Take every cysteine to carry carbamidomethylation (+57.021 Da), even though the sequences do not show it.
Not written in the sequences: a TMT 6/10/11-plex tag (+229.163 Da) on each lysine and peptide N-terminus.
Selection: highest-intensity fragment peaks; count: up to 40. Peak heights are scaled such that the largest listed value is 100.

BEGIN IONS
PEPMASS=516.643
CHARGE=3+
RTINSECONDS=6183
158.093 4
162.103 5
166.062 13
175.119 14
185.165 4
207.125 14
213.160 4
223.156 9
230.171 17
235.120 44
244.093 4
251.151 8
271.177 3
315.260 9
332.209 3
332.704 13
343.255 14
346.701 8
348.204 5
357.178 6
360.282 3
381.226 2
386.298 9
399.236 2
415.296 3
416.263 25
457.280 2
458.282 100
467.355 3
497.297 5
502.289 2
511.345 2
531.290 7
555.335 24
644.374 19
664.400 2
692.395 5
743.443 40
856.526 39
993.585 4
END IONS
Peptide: LDPHLVLDQLR - 0.99
PTMs: only the fixed ones
Explained intensity: 88%
Bond coverage: 9 of 10
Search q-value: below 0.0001
Neutral mass: 1546.907 Da
Residues the ladder does not order: Q9-L10
Assignments: b2 at 458.282 | internal PH at 235.120 | y6 at 743.443 | y7 at 856.526 | y3 at 416.263 | b3 at 555.335 | y5 at 644.374 | cleaved tag at 230.171 | b1 at 343.255 | y1 at 175.119 | internal PH-CO at 207.125 | internal HL-CO at 223.156 | a1 at 315.260 | internal HL at 251.151 | b4^2 at 346.701 | y4 at 531.290 | internal LDQ at 357.178 | b4 at 692.395 | y8^2 at 497.297 | internal PHL at 348.204 | y1-NH3 at 158.093 | internal LV at 213.160 | internal DQ at 244.093 | y8 at 993.585 | internal LV-CO at 185.165 | y2-NH3 at 271.177 | a4 at 664.400 | y3-NH3 at 399.236

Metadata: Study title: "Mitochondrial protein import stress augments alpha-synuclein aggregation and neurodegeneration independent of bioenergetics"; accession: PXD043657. Species of origin: Mus musculus. The sample: material: spinal cord, Triton X-100 insoluble fraction; extract: 0.5% Triton X-100 insoluble fraction. Enzyme used for proteolysis: trypsin. The data come from Orbitrap Fusion Lumos.